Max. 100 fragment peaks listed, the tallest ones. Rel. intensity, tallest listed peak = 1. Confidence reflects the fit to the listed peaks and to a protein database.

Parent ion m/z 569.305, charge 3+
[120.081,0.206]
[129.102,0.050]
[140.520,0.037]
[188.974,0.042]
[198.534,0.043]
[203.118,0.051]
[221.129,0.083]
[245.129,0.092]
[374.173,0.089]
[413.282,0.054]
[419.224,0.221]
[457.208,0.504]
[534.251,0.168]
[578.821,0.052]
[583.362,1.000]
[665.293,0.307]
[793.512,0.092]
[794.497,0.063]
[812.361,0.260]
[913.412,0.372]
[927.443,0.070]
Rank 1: KPIMLPITFMDGNTK
Estimated probability: 90%
Next best: none found
Bonds covered: 6 of 14
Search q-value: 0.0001
Precursor neutral mass: 1704.893 Da
Residues whose order the peaks leave open: K1-L5, P6-I7, G12-K15
Annotation: 120.081: imm(F) | 129.102: y1-H2O+ | 419.224: y4+ | 457.208: y8++ | 534.251: y5+ | 583.362: b5+ | 665.293: y6+ | 812.361: y7+ | 913.412: y8+

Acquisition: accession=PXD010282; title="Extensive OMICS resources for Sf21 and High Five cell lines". The study's record names Spodoptera frugiperda and Trichoplusia ni. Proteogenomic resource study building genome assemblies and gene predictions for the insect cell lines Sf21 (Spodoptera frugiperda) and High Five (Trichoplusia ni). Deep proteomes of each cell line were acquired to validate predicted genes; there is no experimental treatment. Recorded for this sample: strain: High Five; material: cells; extract: tryptic peptides, high pH reversed-phase prefractionated; method: MaxQuant Andromeda peak list, HCD FTMS. Cleaved with trypsin. These are deconvoluted peaks, so an ion of higher charge, the precursor included, can appear at its 1+ m/z.